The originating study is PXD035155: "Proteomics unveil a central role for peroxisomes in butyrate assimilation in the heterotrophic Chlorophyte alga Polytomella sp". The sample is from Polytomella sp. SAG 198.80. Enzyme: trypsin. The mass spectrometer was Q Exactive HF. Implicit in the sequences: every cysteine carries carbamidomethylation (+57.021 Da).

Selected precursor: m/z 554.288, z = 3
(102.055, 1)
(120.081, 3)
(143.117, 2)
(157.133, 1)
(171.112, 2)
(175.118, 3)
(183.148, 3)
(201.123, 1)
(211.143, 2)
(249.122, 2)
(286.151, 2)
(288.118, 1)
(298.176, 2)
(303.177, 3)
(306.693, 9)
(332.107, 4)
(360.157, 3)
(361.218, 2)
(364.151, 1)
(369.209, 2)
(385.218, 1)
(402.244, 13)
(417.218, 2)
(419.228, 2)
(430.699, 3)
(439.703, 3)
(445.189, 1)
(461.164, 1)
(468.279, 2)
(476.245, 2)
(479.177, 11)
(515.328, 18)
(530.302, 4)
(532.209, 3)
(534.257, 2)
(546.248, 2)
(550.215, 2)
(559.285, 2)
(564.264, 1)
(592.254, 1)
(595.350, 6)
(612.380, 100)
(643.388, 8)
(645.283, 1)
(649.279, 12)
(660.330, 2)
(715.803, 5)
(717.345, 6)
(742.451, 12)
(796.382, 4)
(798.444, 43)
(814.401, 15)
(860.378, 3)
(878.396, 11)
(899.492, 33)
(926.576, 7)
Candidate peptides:
  VAFTDDITGEPLVQR [99%]
PTMs: none
Theoretical neutral mass: 1659.8468 Da
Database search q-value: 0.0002
Explained peaks: 175.118 y1; 303.177 y2; 402.244 y3; 515.328 y4; 612.380 y5; 306.693 y5++; 798.444 y7; 899.492 y8; 171.112 b2; 419.228 b4; 534.257 b5; 649.279 b6; 286.151 y2-NH3; 385.218 y3-NH3; 595.350 y5-NH3; 143.117 a2; 183.148 int. PL-CO; 211.143 int. PL; 249.122 int. FT; 288.118 int. TGE; 332.107 int. TDD; 364.151 int. FTD; 445.189 int. TDDI; 479.177 int. FTDD; 102.055 E immonium; 120.081 F immonium